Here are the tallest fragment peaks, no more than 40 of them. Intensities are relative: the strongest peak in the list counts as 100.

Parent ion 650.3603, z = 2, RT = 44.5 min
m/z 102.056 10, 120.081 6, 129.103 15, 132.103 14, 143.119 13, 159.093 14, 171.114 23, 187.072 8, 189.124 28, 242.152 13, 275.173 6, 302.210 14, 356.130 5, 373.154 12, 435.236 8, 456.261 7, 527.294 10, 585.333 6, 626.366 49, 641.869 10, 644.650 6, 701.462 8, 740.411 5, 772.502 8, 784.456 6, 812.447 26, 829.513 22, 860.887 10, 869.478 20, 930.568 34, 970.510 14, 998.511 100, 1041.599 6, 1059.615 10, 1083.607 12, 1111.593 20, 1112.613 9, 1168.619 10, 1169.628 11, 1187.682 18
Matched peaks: {"y1 +L": 132.103, "y2 +G": 189.124, "y3 +L": 302.210, "b4": 456.261, "b5 +A": 527.294, "b6 +V": 626.366, "b7 +W": 812.447, "b8++ +G": 435.236, "b9 +E": 998.511, "b10 +L": 1111.593, "b11 +G": 1168.619, "a7": 784.456, "a9": 970.510, "internal-DA": 187.072, "internal-WGE": 373.154, "imm(E)": 102.056, "imm(W)": 159.093, "b11 isotope": 1169.628}
Rank 1: ARIDAVWGELGL
P(correct): 99%
Mods: none; Mass error: +6.0 ppm; Matched intensity: 58%; Cleavages seen: 8 of 11; Source protein: Menaquinone biosynthesis decarboxylase (C3Y92_10255, A0A4P6HLL4); Location: 470-481; Order taken from the database: A1-D4
Another precursor seems to contribute: IGAETGASILLGAK/2 at m/z 650.88, with b2 171.114, b3 242.152, y3 275.173, y7 701.462, y8 772.502, y10 930.568, y11 1059.615, b12 1083.607

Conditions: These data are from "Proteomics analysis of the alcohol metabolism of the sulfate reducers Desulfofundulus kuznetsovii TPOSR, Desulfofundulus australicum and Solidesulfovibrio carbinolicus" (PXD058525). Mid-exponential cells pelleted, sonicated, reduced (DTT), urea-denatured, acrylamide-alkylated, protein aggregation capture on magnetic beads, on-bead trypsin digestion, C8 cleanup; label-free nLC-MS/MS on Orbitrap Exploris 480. Sample conditions: material: cells; genotype: wild type; treatment: electron donor: methanol; dose: 20 mM; medium: sulfate basal medium with cobalt and vitamin B12; time: mid-exponential phase. Enzyme used for proteolysis: trypsin. Instrument = Orbitrap Exploris 480; fragmentation = HCD.